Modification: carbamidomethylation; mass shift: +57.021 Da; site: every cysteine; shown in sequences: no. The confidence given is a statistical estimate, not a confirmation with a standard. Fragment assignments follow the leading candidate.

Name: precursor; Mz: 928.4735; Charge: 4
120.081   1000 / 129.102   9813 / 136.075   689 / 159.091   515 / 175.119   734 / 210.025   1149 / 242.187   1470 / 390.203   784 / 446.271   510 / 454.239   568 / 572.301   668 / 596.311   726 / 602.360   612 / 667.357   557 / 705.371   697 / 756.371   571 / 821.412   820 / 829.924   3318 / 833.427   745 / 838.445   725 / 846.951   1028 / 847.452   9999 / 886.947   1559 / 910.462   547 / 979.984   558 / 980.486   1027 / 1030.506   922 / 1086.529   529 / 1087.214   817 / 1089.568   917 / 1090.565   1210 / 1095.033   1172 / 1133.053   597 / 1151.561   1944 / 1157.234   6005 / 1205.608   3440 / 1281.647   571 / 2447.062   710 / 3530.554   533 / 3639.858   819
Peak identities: imm F 120.081, imm W 159.091, y1 175.119, b2 242.187, y4 446.271, int PNNK 454.239, int PDNRI 596.311, y6 602.360, y12 2+ 667.357, b13 2+ 705.371, y15-NH3 2+ 821.412, y15 2+ 829.924, y8 833.427, y16 2+ 886.947, y17 2+ 979.984, y17 2+ 13C 980.486, y18 2+ 1030.506, y29 3+ 1086.529, y19 2+ 1095.033, y20 2+ 1151.561, y31 3+ 1157.234, y11 1205.608
Candidate: LKPDNRIESEGGLIETWNPNNKPFQCAGVALSR [very likely]
PTMs: only the fixed ones; Molecular formula: C161H256N48O51S; Backbone bonds with an ion: 14 of 32; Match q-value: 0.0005; Protein: Glycinin G1 (GY1, P04776); Neutral mass: 3709.865 Da

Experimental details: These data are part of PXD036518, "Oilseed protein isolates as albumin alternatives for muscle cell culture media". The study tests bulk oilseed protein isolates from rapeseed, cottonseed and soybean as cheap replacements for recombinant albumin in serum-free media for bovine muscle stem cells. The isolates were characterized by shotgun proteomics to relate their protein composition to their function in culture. Experimental condition: organism: Glycine max; material: soybean protein isolate; extract: alkaline extraction, acid precipitation, soluble at pH 7.2, ultrafiltration 3 kDa. The digest was prepared with trypsin. Peptides were fragmented with HCD and the spectra were recorded on Orbitrap Exploris 480.